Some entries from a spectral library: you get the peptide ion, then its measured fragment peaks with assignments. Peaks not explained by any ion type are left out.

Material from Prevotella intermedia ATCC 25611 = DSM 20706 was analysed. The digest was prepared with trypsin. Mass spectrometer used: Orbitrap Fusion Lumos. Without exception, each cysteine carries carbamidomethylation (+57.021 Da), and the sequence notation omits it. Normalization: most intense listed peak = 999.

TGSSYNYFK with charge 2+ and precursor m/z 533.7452
84.081 104 immonium K-NH3
87.055 117 immonium N
120.081 285 immonium F
129.103 636 y1-H2O
130.087 257 y1-NH3
131.082 534 a2
136.076 580 immonium Y
147.114 481 y1
159.077 999 b2
228.100 88 b3-H2O
246.110 101 b3
294.183 287 y2
445.710 121 y7-H2O(2+)
457.248 292 y3
474.220 141 y8-H2O(2+)
571.292 285 y4
734.356 459 y5
821.390 534 y6
908.421 565 y7
965.443 466 y8
ID confidence: secure